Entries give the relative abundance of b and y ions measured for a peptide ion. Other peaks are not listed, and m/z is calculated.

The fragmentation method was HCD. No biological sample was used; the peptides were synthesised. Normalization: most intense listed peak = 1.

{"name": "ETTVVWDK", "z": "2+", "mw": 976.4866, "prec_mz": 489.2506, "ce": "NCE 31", "peak_list": [[147.113,0.32,"y1"],[231.098,0.06,"b2"],[262.140,0.54,"y2"],[323.682,0.03,"y5^2+"],[332.145,0.02,"b3"],[374.205,0.02,"y6^2+"],[424.729,0.01,"y7^2+"],[448.219,0.61,"y3"],[547.287,1.00,"y4"],[646.356,0.29,"y5"],[747.404,0.28,"y6"],[848.451,0.05,"y7"]]}

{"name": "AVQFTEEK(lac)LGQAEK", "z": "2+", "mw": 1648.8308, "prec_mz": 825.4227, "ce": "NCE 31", "peak_list": [[147.113,0.45,"y1"],[171.113,0.56,"b2"],[299.171,1.00,"b3"],[347.193,0.40,"y3"],[446.240,0.12,"b4"],[475.251,0.05,"y4"],[532.273,0.87,"y5"],[547.287,0.03,"b5"],[559.790,0.02,"b9^2+"],[645.357,0.48,"y6"],[676.330,0.07,"b6"],[676.341,0.07,"y11^2+"],[805.373,0.13,"b7"],[845.473,0.30,"y7"],[974.515,0.19,"y8"],[1005.489,0.15,"b8"],[1103.558,0.37,"y9"],[1118.573,0.05,"b9"],[1204.606,0.46,"y10"],[1351.674,0.58,"y11"],[1479.733,0.02,"y12"]]}

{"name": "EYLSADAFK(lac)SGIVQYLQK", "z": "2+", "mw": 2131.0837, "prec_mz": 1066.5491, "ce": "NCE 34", "peak_list": [[147.113,0.26,"y1"],[275.171,0.37,"y2"],[293.113,1.00,"b2"],[388.255,0.43,"y3"],[406.197,0.11,"b3"],[551.319,0.59,"y4"],[679.377,0.44,"y5"],[750.330,0.06,"b7"],[778.446,0.42,"y6"],[948.551,0.38,"y8"],[1035.583,0.58,"y9"],[1097.515,0.05,"b9"],[1235.699,0.38,"y10"],[1382.768,0.15,"y11"],[1568.832,0.11,"y13"],[1726.901,0.05,"y15"]]}

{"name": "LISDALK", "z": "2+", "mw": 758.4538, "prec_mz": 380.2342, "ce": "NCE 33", "peak_list": [[147.113,0.82,"y1"],[227.175,0.16,"b2"],[260.197,0.47,"y2"],[331.234,0.37,"y3"],[446.261,0.09,"y4"],[533.293,1.00,"y5"],[646.377,0.47,"y6"]]}

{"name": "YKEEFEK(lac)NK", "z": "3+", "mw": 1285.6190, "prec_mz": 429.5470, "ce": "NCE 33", "peak_list": [[147.113,0.23,"y1"],[211.108,0.02,"b3^2+"],[231.140,0.02,"y3^2+"],[261.156,0.81,"y2"],[275.629,0.04,"b4^2+"],[292.166,0.24,"b2"],[421.208,0.21,"b3"],[461.272,1.00,"y3"],[498.238,0.03,"y7^2+"],[550.251,0.18,"b4"],[562.285,0.06,"y8^2+"],[590.314,0.52,"y4"],[697.319,0.08,"b5"],[737.383,0.14,"y5"],[826.362,0.03,"b6"],[866.425,0.08,"y6"],[995.468,0.09,"y7"]]}

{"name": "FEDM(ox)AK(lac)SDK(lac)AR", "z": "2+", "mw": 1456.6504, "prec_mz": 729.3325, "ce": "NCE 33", "peak_list": [[175.119,0.14,"y1"],[246.156,0.11,"y2"],[277.118,0.19,"b2"],[392.145,0.30,"b3"],[424.727,0.01,"y6^2+"],[446.272,0.25,"y3"],[460.246,0.01,"y7^2+"],[533.763,0.02,"y8^2+"],[539.181,0.05,"b4"],[561.299,0.17,"y4"],[591.277,0.03,"y9^2+"],[610.218,0.04,"b5"],[648.331,1.00,"y5"],[810.334,0.01,"b6"],[848.447,0.68,"y6"],[897.366,0.02,"b7"],[919.484,0.69,"y7"],[1066.520,0.10,"y8"],[1181.547,0.26,"y9"],[1310.589,0.05,"y10"]]}

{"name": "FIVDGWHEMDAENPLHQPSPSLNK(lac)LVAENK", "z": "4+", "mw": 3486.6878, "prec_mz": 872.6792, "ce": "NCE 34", "peak_list": [[147.113,0.23,"y1"],[159.090,0.12,"W immonium"],[261.156,0.31,"y2"],[261.160,0.31,"b2"],[461.235,0.14,"y4"],[560.304,0.26,"y5"],[673.388,0.23,"y6"],[715.806,0.09,"b12^2+"],[873.504,1.00,"y7"],[1033.506,0.14,"b27^3+"],[1114.535,0.13,"b29^3+"],[1468.801,0.08,"y13"]]}

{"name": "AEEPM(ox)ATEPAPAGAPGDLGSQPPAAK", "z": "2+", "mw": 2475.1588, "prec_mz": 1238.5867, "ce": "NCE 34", "peak_list": [[201.087,0.07,"b2"],[218.150,0.03,"y2"],[386.240,0.14,"y4"],[483.293,1.00,"y5"],[645.255,0.09,"b6"],[698.383,0.06,"y7"],[755.405,0.13,"y8"],[868.489,0.20,"y9"],[875.345,0.08,"b8"],[1137.590,0.43,"y12"],[1208.627,0.07,"y13"],[1265.648,0.08,"y14"],[1433.738,0.32,"y16"],[1601.828,0.26,"y18"],[1831.918,0.07,"y20"]]}

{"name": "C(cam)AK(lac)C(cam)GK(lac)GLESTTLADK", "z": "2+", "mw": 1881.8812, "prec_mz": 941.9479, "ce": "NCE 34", "peak_list": [[147.113,0.18,"y1"],[262.140,0.33,"y2"],[333.177,0.50,"y3"],[446.261,0.33,"y4"],[547.309,0.29,"y5"],[648.356,0.19,"y6"],[735.388,0.51,"y7"],[864.431,0.42,"y8"],[977.515,0.16,"y9"],[1019.465,0.07,"b8"],[1034.536,1.00,"y10"],[1234.652,0.21,"y11"],[1291.674,0.81,"y12"]]}

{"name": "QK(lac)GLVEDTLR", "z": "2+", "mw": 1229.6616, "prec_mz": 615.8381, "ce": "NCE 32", "peak_list": [[175.119,0.32,"y1"],[288.203,0.07,"y2"],[329.182,0.22,"b2"],[366.698,0.01,"y6^2+"],[386.203,0.07,"b3"],[389.251,0.30,"y3"],[472.240,0.03,"b8^2+"],[499.287,0.03,"b4"],[504.278,0.19,"y4"],[551.809,0.06,"y9^2+"],[598.356,0.18,"b5"],[633.320,0.51,"y5"],[727.398,0.01,"b6"],[732.389,0.67,"y6"],[845.473,0.17,"y7"],[902.494,1.00,"y8"],[943.473,0.01,"b8"],[1056.557,0.01,"b9"],[1102.610,0.08,"y9"]]}

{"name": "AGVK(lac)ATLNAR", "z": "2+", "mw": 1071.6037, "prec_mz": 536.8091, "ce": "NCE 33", "peak_list": [[129.066,0.03,"b2"],[175.119,0.15,"y1"],[228.134,0.08,"b3"],[246.156,0.03,"y2"],[357.213,0.06,"b7^2+"],[360.199,0.08,"y3"],[414.235,0.07,"b8^2+"],[423.246,0.17,"y7^2+"],[428.250,0.07,"b4"],[472.780,0.03,"y8^2+"],[473.283,0.13,"y4"],[499.287,0.01,"b5"],[574.331,0.49,"y5"],[645.368,1.00,"y6"],[827.462,0.03,"b8"],[845.484,0.57,"y7"],[944.552,0.15,"y8"],[1001.574,0.01,"y9"]]}

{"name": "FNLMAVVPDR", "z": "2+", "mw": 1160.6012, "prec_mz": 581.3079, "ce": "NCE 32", "peak_list": [[175.119,0.61,"y1"],[262.119,1.00,"b2"],[290.146,0.03,"y2"],[375.203,0.40,"b3"],[387.199,0.44,"y3"],[394.210,0.03,"y7^2+"],[486.267,0.32,"y4"],[506.243,0.09,"b4"],[585.336,0.25,"y5"],[656.373,0.93,"y6"],[676.349,0.11,"b6"],[787.413,0.33,"y7"],[900.497,0.39,"y8"],[1014.540,0.02,"y9"]]}